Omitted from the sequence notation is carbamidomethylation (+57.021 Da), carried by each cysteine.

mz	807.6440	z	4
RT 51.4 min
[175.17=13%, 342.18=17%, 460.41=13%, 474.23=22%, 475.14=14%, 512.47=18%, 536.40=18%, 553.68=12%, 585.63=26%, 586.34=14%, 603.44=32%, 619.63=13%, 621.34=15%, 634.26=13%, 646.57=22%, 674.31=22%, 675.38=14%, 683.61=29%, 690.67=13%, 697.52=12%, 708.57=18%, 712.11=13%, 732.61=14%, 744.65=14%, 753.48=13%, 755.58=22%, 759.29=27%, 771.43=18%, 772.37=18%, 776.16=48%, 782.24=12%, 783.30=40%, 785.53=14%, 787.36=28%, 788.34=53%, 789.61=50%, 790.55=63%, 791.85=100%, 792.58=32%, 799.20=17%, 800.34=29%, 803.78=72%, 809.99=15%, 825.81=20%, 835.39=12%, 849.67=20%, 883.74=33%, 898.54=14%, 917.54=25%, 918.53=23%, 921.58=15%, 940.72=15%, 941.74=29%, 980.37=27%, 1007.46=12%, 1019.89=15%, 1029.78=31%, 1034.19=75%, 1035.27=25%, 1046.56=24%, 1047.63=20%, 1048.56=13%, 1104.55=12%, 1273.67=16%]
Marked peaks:
* 783.30 = y7
* 1029.78 = y18++
* 800.34 = b13++
* 980.37 = y17++
* 759.29 = y13++
* 536.40 = b4
* 512.47 = b8++
* 342.18 = b5++
Candidate sequences: {"RLEHM(ox)PDQM(ox)VSELLHTTAWHNNTLGHK": "90%"}
PTMs: oxidation on M5 and oxidation on M9
Chemical formula: C138H215N43O43S2
Calculated mass: 3226.5400 Da
Explained intensity: 13%
Bonds covered: 8 of 26
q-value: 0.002
Protein: Peptidase M16, alpha subunit, putative (TGME49_202680, S8GED8)
Residues: 257-283
Protein's organism: Toxoplasma gondii

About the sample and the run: Biological source: Toxoplasma gondii. Proteins were proteolysed with trypsin. MS/MS acquired on Orbitrap Eclipse. Expect fragment mass errors of up to 0.5 m/z.